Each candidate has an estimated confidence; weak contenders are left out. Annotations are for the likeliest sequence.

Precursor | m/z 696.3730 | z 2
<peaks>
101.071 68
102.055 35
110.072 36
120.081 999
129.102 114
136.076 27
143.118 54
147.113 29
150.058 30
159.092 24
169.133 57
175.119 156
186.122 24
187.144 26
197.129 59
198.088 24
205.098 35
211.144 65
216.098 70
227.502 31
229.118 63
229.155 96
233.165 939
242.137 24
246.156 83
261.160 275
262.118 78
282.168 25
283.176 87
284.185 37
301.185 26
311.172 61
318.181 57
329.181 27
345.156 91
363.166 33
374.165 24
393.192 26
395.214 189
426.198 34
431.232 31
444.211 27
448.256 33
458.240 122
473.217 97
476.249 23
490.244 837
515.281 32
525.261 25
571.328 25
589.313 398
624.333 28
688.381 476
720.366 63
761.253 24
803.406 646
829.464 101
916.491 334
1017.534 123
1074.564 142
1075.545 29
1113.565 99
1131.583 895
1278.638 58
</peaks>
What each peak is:
immonium F 120.081
internal VP-28 169.133
y1 175.119
internal VP 197.129
internal GGT-18 198.088
internal FG 205.098
internal GGT 216.098
internal LD 229.118
a2 233.165
b2 261.160
internal FGG 262.118
b3 318.181
internal GGTL 329.181
internal FGGT 363.166
y3 393.192
a5 448.256
b5-18 458.240
y4-17 473.217
b5 476.249
y4 490.244
b6-18 571.328
y5 589.313
y6 688.381
y7 803.406
y8 916.491
y9 1017.534
y10 1074.564
y11-18 1113.565
y11 1131.583
Peptide: LFGGTLDVVPSMR
ID confidence: 0.99
Other possibilities: none
Modified residues: none; Theoretical neutral mass: 1390.7279 Da; Share of listed intensity explained: 80%; Backbone bonds with an ion: 10 of 12; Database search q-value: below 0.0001; From protein: TonB-dependent receptor (MXAN_6579, Q1CY23); Taxon: Myxococcus xanthus; Residues the ladder does not order: L1-F2, S11-M12

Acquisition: The sample derives from Myxococcus xanthus DK 1622. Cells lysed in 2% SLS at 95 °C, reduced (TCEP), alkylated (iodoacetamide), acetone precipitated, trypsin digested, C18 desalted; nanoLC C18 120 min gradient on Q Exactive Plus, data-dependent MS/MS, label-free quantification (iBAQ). Recorded for this sample: strain: DK1622 derivative. Cleavage enzyme: trypsin.